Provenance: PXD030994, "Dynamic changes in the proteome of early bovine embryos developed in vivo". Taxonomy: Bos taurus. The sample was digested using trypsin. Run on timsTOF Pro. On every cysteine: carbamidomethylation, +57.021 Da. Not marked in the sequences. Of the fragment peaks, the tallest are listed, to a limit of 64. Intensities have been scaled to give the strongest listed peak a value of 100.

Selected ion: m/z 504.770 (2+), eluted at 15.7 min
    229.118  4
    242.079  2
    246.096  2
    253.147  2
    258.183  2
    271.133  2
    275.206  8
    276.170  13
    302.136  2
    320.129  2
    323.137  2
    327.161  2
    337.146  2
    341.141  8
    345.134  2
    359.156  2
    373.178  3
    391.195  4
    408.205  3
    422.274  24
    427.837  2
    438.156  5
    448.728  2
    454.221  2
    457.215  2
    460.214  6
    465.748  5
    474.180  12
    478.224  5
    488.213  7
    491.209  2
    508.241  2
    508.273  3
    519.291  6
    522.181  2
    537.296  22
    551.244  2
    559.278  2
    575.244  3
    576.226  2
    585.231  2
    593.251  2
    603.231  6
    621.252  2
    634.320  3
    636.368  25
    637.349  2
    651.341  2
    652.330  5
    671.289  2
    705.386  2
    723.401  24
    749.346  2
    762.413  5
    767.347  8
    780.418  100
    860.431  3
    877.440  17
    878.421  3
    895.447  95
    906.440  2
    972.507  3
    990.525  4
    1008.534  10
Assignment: LDGTM(+15.99)SIKK
Assignment confidence: very high
Molecular formula: C42H77N11O15S; Matched intensity: 54%; Neutral mass: 1007.525 Da; Residues whose order the peaks leave open: T4-S6
Explained peaks: 229.118 -> b2, 258.183 -> y2-17, 275.206 -> y2, 603.231 -> b6-18, 621.252 -> b6, 705.386 -> y6-18, 723.401 -> y6, 762.413 -> y7-18, 780.418 -> y7, 877.440 -> y8-18, 878.421 -> y8-17, 895.447 -> y8, 1008.534 -> parent